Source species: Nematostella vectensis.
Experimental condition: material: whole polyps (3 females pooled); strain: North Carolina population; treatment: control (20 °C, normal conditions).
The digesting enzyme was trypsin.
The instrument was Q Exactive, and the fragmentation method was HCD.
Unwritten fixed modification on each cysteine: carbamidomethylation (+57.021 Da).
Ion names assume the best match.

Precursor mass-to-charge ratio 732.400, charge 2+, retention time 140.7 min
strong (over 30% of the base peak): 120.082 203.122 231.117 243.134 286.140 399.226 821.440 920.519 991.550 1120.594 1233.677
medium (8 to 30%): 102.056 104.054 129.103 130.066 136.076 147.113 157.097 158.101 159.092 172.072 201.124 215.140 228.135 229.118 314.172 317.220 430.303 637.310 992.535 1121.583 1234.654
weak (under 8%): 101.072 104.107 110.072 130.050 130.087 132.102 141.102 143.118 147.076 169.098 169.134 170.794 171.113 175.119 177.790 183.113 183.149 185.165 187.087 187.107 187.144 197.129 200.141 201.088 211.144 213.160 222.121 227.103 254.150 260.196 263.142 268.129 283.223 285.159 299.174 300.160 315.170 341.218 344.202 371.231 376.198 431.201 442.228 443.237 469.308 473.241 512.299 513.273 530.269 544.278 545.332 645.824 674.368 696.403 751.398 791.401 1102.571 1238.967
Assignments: 147.113 -> y1 +K; 260.196 -> y2 +I; 317.220 -> y3 +G; 821.440 -> y7; 991.550 -> y9 +VA; 1120.594 -> y10 +E; 1233.677 -> y11 +I; 231.117 -> b2 +MV; 344.202 -> b3 +I; 473.241 -> b4 +E; 129.103 -> y1-H2O; 130.087 -> y1-NH3; 203.122 -> a2; 102.056 -> E immonium; 104.054 -> M immonium; 120.082 -> F immonium
Putative IDs:
#1 MVIEVAEEVFGIK [leaning]
#2 MVIEAVEEVFGIK [doubtful]
Two adjacent residues could be the other way round.